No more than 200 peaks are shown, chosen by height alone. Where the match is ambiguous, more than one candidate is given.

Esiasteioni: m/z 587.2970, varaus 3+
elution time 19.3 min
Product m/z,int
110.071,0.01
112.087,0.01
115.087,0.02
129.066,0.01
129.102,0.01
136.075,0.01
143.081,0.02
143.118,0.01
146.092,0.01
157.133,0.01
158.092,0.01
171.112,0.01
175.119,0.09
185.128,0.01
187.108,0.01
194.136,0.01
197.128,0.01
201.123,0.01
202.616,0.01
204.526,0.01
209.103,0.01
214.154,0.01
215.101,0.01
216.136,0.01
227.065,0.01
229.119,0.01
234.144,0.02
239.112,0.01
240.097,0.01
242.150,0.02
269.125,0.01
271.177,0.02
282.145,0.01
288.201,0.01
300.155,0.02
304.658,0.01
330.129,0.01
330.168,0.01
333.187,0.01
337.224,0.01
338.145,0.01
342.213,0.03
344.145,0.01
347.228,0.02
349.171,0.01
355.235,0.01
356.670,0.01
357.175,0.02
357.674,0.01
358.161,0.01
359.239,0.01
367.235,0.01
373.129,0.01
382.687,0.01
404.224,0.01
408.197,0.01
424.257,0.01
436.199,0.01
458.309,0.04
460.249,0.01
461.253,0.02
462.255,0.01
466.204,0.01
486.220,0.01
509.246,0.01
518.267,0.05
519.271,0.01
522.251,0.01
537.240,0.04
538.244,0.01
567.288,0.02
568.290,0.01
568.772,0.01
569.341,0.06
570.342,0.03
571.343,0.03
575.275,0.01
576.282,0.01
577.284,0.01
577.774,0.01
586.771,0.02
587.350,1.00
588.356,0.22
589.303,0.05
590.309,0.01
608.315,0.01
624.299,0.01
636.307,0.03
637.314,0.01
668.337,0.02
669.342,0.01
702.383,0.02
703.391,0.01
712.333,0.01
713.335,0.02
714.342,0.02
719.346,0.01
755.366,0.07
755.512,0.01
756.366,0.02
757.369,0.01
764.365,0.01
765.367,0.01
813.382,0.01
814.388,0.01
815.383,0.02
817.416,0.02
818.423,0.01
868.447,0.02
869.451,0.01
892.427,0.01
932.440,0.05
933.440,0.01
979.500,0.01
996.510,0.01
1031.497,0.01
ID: AHEQAVQQLSTYQTR, 0.99
Calculated monoisotopic mass: 1758.8649 Da
Mass error: +2.4 ppm
Share of listed intensity explained: 18%
Ion assignments: imm H 110.071 | imm R-NH3 112.087 | imm Y 136.075 | y1-NH3 158.092 | y1 175.119 | y3++ 202.616 | b2 209.103 | b5++ 269.125 | b3 338.145 | b7++ 382.687 | y3 404.224 | b4 466.204 | a5 509.246 | b5 537.240 | b5 M+1 538.244 | y4 567.288 | y4 M+1 568.290 | a6 608.315 | b6 636.307 | b6 M+1 637.314 | y5 668.337 | y5 M+1 669.342 | y6 755.366 | y6 M+1 756.366 | y6 M+2 757.369 | b7 764.365 | b7 M+1 765.367 | y7 868.447 | y7 M+1 869.451 | b8 892.427 | y8 996.510

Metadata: Proteins were subjected to digestion with trypsin. Mass spectrometer Q Exactive, fragmentation HCD.